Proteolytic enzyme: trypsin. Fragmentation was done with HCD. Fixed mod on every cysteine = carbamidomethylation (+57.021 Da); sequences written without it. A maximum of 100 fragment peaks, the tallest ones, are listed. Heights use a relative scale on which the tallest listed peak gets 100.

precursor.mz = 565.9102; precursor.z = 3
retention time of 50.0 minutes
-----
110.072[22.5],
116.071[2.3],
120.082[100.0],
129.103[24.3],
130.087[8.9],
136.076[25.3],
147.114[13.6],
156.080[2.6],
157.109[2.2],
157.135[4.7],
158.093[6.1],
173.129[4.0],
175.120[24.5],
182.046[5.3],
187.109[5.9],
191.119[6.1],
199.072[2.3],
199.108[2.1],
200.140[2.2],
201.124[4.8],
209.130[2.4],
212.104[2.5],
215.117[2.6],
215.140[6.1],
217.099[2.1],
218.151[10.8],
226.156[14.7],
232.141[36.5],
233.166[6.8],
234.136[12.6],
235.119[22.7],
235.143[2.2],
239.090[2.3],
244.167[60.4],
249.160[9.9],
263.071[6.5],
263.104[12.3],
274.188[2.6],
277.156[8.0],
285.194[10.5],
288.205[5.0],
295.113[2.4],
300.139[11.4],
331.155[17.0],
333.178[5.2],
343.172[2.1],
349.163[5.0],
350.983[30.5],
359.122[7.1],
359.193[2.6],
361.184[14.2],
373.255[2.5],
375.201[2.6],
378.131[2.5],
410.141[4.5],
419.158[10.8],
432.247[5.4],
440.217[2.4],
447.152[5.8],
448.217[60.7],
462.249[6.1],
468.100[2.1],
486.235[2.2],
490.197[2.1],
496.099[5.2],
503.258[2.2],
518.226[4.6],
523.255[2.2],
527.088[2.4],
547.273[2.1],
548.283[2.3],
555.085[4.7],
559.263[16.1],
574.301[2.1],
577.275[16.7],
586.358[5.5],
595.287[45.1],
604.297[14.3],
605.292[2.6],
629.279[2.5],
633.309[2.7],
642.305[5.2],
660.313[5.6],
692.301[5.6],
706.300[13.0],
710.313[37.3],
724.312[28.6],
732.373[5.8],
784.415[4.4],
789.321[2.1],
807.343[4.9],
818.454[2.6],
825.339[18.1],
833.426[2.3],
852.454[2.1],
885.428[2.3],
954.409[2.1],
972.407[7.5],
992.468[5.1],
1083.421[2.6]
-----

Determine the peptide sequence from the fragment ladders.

Charge 3+ and m/z 565.9102 put the neutral mass of the precursor at 1694.709 Da.

Reading from the C-terminal end, the y series starts at water plus a proton (19.018):
y1 175.120: +156.102 = R
y2 232.141: +57.021 = G
y3 361.184: +129.043 = E
y4 448.217: +87.033 = S
y5 595.287: +147.070 = F
y6 710.313: +115.026 = D
y7 825.339: +115.026 = D
y8 972.407: +147.068 = F
Step from the final y ion to the whole peptide (MH+): 723.31 = an unread stretch

The b-ion series, read from the N-terminus, with a start of 1.007 (one proton):
b2 235.119: +234.112 = a gap that could be A + Y, or F + S, or H + P
b3 349.163: +114.044 = N
b4 462.249: +113.086 = L/I
b5 577.275: +115.026 = D
b6 724.312: +147.037 = M(+15.99)

Combined: <234.112>NLDM[Oxidation]FDDFSEGR. These steps give only the mass of each gap. L stands for leucine or isoleucine, which have the same mass.

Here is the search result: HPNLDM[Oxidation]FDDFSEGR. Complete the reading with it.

234.112 = HP (calculated 234.112)
The peptide's calculated mass is 1694.699 Da.

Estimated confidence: near certain
Peak assignments:
H immonium: 110.072
F immonium: 120.082
y_1-H2O: 157.109
y_1-NH3: 158.093
y_1: 175.120
int PN: 212.104
y_2-NH3: 215.117
y_2: 232.141
b_2: 235.119
int DM[Oxidation]: 263.071
int FD: 263.104
int M[Oxidation]F: 295.113
b_3-H2O: 331.155
y_3-H2O: 343.172
b_3: 349.163
y_3: 361.184
int FDD: 378.131
int DM[Oxidation]F: 410.141
int PNLD: 440.217
y_4: 448.217
b_4: 462.249
int NLDM[Oxidation]: 490.197
b_5-H2O: 559.263
b_5: 577.275
y_5: 595.287
b_6-CH4SO: 660.313
y_6-H2O: 692.301
b_6-H2O: 706.300
y_6: 710.313
b_6: 724.312
y_7: 825.339
y_8: 972.407
b_9-H2O: 1083.421